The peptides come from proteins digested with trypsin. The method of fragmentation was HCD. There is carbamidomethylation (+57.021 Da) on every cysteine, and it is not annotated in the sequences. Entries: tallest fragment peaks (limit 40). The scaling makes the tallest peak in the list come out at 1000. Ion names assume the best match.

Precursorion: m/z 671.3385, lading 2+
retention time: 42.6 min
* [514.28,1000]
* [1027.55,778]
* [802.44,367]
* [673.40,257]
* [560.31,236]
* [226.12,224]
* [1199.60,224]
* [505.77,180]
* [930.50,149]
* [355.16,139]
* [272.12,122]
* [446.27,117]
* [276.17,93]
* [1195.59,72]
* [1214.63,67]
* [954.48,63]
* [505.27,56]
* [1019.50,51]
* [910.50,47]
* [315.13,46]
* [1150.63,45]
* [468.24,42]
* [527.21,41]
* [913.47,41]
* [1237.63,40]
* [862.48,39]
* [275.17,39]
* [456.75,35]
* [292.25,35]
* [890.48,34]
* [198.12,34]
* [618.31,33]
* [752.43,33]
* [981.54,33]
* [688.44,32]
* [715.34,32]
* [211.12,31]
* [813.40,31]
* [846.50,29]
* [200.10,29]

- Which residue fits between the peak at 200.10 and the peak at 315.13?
  The residue matching the gap of 115.03 is aspartate (D), residue mass 115.03.

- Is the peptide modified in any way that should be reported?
  Yes, it carries carbamylation on the N-terminus.

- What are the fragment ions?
  m/z 198.12: int PQ-CO
m/z 200.10: b_2
m/z 226.12: int PQ
m/z 276.17: y_2
m/z 315.13: b_3
m/z 355.16: int PQE
m/z 446.27: y_4
m/z 468.24: int PQEL
m/z 505.27: y_9-H2O²⁺
m/z 505.77: y_9-NH3²⁺
m/z 514.28: y_9²⁺
m/z 560.31: y_5
m/z 673.40: y_6
m/z 802.44: y_7
m/z 913.47: y_8-NH3
m/z 930.50: y_8
m/z 1027.55: y_9
m/z 1199.60: y_11

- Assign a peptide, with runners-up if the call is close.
  (carb)-VGDPQELNGITR (confident, 99%)

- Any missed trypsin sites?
  None.

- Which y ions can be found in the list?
  y2, y4, y5, y6, y7, y8, y9 and y11.

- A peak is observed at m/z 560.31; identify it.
  m/z 560.31 is identified as y_5, representing the last 5 residues (NGITR), charge 1+.